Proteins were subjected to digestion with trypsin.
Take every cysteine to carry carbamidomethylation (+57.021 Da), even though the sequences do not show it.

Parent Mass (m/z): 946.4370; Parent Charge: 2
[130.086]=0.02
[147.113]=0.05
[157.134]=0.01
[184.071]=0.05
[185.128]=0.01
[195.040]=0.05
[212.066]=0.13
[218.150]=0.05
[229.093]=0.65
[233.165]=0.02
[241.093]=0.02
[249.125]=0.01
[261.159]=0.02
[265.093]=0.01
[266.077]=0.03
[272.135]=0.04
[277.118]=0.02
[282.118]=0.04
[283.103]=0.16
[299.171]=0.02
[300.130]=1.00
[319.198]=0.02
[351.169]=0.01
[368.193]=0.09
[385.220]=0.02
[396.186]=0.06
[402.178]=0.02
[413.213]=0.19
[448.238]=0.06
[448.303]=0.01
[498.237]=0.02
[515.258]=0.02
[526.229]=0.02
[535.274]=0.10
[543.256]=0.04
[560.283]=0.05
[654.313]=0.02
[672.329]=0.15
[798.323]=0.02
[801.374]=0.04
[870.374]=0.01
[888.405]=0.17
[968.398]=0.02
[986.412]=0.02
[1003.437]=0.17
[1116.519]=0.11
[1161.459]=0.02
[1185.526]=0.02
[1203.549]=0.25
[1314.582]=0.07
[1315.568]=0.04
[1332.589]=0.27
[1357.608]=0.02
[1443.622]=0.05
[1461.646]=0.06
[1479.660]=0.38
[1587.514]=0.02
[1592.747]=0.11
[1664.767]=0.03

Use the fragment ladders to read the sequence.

A neutral mass of 1890.859 Da follows from the precursor at m/z 946.4370 with charge 2+.

y series | from C-terminus | start H2O + H+ (19.018):
y1 147.113: +128.095 = K
y2 218.150: +71.037 = A
y3 319.198: +101.048 = T
y4 448.238: +129.040 = E
y5 535.274: +87.036 = S
y6 672.329: +137.055 = H
y7 801.374: +129.045 = E
y8 888.405: +87.031 = S
y9 1003.437: +115.032 = D
y10 1116.519: +113.082 = L/I
y11 1203.549: +87.030 = S
y12 1332.589: +129.040 = E
y13 1479.660: +147.071 = F
y14 1592.747: +113.087 = L/I
Gap between the last y ion and the whole peptide (MH+): 299.12 = a gap that this step does not resolve

Starting from a proton (1.007), the b series reads from the N-terminus:
b2 229.093: +228.086 = tentatively M + P, or N + N, order unknown
b3 300.130: +71.037 = A
b4 413.213: +113.083 = L/I
b5 560.283: +147.070 = F
b? 1357.608: +797.325 = a gap that this step does not resolve

What the steps support is (228.086 Da)ALFESLDSEHSETAK; they leave the rest open. I and L are not distinguished.

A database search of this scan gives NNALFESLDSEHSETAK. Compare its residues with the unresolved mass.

NN weighs 228.086, for the gap of 228.086.
Whole peptide: calculated 1890.860 Da, measured 1890.859.

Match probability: 0.99
Peak annotations: 147.113 [y1], 218.150 [y2], 319.198 [y3], 448.238 [y4], 535.274 [y5], 672.329 [y6], 801.374 [y7], 888.405 [y8], 1003.437 [y9], 1116.519 [y10], 1203.549 [y11], 1332.589 [y12], 1479.660 [y13], 1592.747 [y14], 229.093 [b2], 300.130 [b3], 413.213 [b4], 560.283 [b5], 1357.608 [b12], 130.086 [y1-NH3], 654.313 [y6-H2O], 986.412 [y9-NH3], 1185.526 [y11-H2O], 1314.582 [y12-H2O], 1315.568 [y12-NH3], 1461.646 [y13-H2O], 212.066 [b2-NH3], 282.118 [b3-H2O], 283.103 [b3-NH3], 396.186 [b4-NH3], 543.256 [b5-NH3], 272.135 [a3], 385.220 [a4], 157.134 [AL-CO internal], 185.128 [AL internal], 233.165 [LF-CO internal], 249.125 [FE-CO internal], 261.159 [LF internal], 277.118 [FE internal], 299.171 [NAL internal]